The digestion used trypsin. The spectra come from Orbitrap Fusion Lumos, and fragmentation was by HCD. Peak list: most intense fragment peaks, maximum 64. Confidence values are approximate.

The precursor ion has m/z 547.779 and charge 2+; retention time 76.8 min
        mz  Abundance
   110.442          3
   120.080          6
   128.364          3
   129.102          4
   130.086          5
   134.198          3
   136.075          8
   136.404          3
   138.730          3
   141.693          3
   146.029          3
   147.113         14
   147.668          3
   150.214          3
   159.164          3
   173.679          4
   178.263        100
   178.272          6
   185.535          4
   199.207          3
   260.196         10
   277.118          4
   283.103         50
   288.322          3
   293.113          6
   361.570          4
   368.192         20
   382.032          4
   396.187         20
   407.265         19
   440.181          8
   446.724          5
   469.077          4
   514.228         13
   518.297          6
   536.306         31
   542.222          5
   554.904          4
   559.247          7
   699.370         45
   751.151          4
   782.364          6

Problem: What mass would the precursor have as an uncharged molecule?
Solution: From (m/z − 1.00728) × 2 we get 1093.543 Da.

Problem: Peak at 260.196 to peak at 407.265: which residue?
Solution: The gap comes to 147.069. The residue that fits is phenylalanine (F), residue mass 147.068.

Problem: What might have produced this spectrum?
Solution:
* (pyro)-QGNLYEFLK (confidence 99%)

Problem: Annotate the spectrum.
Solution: imm. F (120.080) | y1-H2O+ (129.102) | y1-NH3+ (130.086) | imm. Y (136.075) | y1+ (147.113) | y2+ (260.196) | int. EF (277.118) | b3+ (283.103) | int. YE (293.113) | a4+ (368.192) | b4+ (396.187) | y3+ (407.265) | int. YEF (440.181) | y4-H2O+ (518.297) | y4+ (536.306) | b5-NH3+ (542.222) | b5+ (559.247) | y5+ (699.370)

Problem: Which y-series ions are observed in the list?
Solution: y1, y2, y3, y4 and y5.

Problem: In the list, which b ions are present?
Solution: b3, b4 and b5.